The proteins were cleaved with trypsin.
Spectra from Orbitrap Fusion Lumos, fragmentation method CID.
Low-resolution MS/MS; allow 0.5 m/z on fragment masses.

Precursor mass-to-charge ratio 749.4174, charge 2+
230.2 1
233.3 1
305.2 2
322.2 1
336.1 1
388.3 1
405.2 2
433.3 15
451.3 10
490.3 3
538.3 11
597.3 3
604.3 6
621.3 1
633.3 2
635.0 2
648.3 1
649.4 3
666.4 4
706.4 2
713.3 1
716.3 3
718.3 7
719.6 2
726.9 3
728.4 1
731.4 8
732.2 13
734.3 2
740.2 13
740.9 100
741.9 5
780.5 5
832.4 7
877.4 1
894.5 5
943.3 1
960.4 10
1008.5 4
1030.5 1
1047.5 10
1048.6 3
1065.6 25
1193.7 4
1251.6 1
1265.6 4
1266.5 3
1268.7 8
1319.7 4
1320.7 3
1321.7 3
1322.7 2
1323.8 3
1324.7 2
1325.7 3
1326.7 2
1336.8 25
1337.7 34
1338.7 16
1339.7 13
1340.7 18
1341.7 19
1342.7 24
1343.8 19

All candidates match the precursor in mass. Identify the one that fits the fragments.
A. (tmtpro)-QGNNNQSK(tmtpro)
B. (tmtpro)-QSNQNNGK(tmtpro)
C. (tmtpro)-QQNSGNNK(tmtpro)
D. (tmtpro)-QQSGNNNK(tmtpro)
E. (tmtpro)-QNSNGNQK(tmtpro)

(tmtpro)-QGNNNQSK(tmtpro) (A).

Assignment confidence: 0.99
Explained peaks: 405.2 [a1] | 433.3 [b1] | 451.3 [y1] | 490.3 [b2] | 538.3 [y2] | 604.3 [b3] | 649.4 [y3-17] | 666.4 [y3] | 718.3 [b4] | 740.9 [precursor-18^2] | 780.5 [y4] | 832.4 [b5] | 894.5 [y5] | 960.4 [b6] | 1008.5 [y6] | 1030.5 [b7-17] | 1047.5 [b7] | 1065.6 [y7]